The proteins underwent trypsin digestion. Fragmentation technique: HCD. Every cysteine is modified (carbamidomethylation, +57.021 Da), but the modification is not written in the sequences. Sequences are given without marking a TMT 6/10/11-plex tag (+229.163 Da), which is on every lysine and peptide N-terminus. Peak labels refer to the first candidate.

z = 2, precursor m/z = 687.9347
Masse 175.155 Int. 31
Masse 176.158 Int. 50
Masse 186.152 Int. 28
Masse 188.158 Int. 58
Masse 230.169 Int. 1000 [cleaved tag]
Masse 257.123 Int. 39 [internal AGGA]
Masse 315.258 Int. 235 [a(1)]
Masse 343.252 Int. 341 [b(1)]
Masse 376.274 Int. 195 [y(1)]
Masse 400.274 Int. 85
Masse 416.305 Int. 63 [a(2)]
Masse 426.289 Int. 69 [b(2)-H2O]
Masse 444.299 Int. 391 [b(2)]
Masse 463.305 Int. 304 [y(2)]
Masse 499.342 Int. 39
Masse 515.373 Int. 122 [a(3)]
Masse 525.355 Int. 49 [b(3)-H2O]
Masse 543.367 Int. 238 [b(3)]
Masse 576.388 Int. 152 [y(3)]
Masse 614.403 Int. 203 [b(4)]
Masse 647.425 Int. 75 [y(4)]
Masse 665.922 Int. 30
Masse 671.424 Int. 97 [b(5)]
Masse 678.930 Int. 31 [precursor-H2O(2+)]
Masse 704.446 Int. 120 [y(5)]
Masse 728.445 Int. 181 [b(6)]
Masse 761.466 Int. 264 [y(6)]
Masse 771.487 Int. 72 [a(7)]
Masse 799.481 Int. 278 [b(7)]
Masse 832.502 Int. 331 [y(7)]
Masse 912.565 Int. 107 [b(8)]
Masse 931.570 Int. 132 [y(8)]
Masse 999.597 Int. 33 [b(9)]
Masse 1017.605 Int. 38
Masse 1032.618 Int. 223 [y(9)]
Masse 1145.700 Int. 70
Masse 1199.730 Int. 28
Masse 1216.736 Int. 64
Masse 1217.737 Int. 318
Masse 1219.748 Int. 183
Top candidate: LTVAGGAISK (secure, 99%)
Molecular formula: C56[13C]8H113N13[15N]2O17 | Calculated monoisotopic mass: 1373.8648 Da | Bond coverage: 9 of 9 | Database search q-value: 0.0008